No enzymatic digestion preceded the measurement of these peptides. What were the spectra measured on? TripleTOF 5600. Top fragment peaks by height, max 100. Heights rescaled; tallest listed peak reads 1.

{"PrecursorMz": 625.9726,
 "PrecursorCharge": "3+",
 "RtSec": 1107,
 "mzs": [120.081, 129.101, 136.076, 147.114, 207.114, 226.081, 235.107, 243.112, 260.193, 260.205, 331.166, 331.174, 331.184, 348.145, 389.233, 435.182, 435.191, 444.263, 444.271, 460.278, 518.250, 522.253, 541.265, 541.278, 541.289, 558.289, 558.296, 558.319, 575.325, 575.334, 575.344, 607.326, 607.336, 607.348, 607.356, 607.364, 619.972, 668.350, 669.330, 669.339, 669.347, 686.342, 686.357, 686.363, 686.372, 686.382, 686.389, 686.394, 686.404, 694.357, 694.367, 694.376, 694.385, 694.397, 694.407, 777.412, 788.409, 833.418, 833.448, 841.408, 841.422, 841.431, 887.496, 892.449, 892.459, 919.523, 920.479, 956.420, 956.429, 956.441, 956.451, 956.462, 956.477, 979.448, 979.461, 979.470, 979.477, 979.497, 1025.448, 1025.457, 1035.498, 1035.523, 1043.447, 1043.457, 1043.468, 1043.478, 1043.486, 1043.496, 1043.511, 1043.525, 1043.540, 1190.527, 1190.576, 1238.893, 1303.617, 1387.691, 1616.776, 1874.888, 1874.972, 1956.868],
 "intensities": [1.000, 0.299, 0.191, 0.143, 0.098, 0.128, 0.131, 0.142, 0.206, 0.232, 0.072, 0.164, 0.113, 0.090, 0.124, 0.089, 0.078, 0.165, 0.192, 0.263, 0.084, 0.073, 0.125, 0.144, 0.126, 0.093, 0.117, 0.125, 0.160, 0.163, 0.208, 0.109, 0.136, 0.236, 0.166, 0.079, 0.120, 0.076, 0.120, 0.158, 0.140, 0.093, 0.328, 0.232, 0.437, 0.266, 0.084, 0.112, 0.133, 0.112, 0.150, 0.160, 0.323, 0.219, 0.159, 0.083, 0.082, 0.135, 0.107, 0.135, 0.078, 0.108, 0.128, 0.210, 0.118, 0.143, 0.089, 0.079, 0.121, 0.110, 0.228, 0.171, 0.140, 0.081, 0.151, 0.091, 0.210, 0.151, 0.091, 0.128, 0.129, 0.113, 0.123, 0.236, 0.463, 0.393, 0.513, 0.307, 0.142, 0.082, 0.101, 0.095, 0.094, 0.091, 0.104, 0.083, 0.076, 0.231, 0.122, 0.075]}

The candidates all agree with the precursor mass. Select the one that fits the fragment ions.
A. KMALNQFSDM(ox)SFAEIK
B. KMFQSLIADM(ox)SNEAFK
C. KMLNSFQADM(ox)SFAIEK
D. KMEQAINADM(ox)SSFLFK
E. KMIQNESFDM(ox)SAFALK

The answer is A. Count of matched b and y ions: 20 for A, 3 for B, 11 for C, 2 for D and 3 for E.

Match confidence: very strong
Ion assignments: 120.08 = imm F; 129.10 = y1-H2O; 147.11 = y1; 243.11 = b2-NH3; 260.19 = y2; 331.18 = b3; 389.23 = y3; 435.19 = int(SFAE); 444.26 = b4; 460.28 = y4; 518.25 = b9++; 522.25 = y9++; 541.28 = b5-NH3; 558.30 = b5; 607.35 = y5; 619.97 = precursor-H2O+++; 668.35 = b6-H2O; 669.34 = b6-NH3; 686.36 = b6; 694.38 = y6; 777.41 = y7-CH4SO; 833.45 = b7; 841.41 = y7; 892.45 = y8-CH4SO; 892.46 = a8; 920.48 = b8; 956.44 = y8; 979.48 = y9-CH4SO; 1025.46 = y9-H2O; 1035.50 = b9; 1043.47 = y9; 1190.53 = y10; 1616.78 = y14